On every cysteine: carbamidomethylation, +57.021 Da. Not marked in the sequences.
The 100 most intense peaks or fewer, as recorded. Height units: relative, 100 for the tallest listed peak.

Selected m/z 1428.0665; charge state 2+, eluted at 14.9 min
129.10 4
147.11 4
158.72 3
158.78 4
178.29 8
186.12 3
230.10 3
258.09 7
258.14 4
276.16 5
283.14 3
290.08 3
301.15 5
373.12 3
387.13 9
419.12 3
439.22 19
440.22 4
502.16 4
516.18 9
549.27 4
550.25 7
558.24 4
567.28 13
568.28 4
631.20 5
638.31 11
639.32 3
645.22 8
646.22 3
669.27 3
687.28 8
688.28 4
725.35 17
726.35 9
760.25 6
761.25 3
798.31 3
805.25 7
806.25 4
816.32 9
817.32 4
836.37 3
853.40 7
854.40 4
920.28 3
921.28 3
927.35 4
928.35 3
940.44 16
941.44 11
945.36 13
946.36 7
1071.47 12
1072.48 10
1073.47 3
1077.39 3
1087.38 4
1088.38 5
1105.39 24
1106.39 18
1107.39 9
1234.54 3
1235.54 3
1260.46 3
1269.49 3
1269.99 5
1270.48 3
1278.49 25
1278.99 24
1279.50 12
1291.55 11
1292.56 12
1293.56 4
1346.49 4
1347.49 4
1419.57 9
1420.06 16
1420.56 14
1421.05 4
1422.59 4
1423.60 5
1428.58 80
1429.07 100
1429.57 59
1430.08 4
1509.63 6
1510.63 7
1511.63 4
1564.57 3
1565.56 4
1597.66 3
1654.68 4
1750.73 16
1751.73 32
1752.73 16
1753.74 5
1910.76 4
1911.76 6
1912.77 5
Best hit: GKDPCEEECPGSSMGYMSQSAQYEK
ID confidence: 99%
Next best: none
Elemental formula: C115H175N31O46S4; Monoisotopic mass: 2854.1190 Da; Share of listed intensity explained: 62%; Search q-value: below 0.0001; Residues whose order the peaks leave open: G1-K2, P4-C5, P10-S12
Peak assignments:
ion	m/z
y1-H2O+	129.10
y1+	147.11
b2+	186.12
internal PC-CO	230.10
internal PC	258.09
y2-H2O+	258.14
y2+	276.16
b3-H2O+	283.14
internal CE	290.08
b3+	301.15
internal DPC	373.12
internal PCE	387.13
internal CEE	419.12
y3+	439.22
y3+ isotope	440.22
internal DPCE	502.16
internal PCEE	516.18
y4-H2O+	549.27
y4-NH3+	550.25
b5+	558.24
y4+	567.28
y4+ isotope	568.28
y5+	638.31
y5+ isotope	639.32
internal PCEEE	645.22
internal PCEEE isotope	646.22
b6-H2O+	669.27
b6+	687.28
b6+ isotope	688.28
y6+	725.35
y6+ isotope	726.35
b7-H2O+	798.31
internal PCEEEC	805.25
internal PCEEEC isotope	806.25
b7+	816.32
b7+ isotope	817.32
y7+	853.40
y7+ isotope	854.40
b8-H2O+	927.35
b8-H2O+ isotope	928.35
y8+	940.44
y8+ isotope	941.44
b8+	945.36
b8+ isotope	946.36
y9+	1071.47
y9+ isotope	1072.48
y9+ 2nd isotope	1073.47
a9+	1077.39
b9-H2O+	1087.38
b9-NH3+	1088.38
b9+	1105.39
b9+ isotope	1106.39
b9+ 2nd isotope	1107.39
y10+	1234.54
y10+ isotope	1235.54
y22-NH3++	1269.49
y22-NH3++ isotope	1269.99
y22-NH3++ 2nd isotope	1270.48
y11+	1291.55
y11+ isotope	1292.56
y11+ 2nd isotope	1293.56
b12+	1346.49
b12+ isotope	1347.49
p-NH3++	1419.57
p-NH3++ isotope	1420.06
p-NH3++ 2nd isotope	1420.56
p-NH3++ 3rd isotope	1421.05
y12+	1422.59
y12+ isotope	1423.60
y13+	1509.63
y13+ isotope	1510.63
y13+ 2nd isotope	1511.63
b14+	1564.57
b14+ isotope	1565.56
y16+	1750.73
y16+ isotope	1751.73
y16+ 2nd isotope	1752.73
y16+ 3rd isotope	1753.74
y17+	1910.76
y17+ isotope	1911.76
y17+ 2nd isotope	1912.77

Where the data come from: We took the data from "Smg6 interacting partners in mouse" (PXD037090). Derived from Mus musculus. The sample: material: chromatoid body from testis; genotype: control (Smg6 floxed, Ngn3-Cre negative); extract: DDX4 immunoprecipitation (chromatoid body isolation). Digestion protease: trypsin. For these measurements the instrument was LTQ Orbitrap Elite and fragmentation was done by HCD.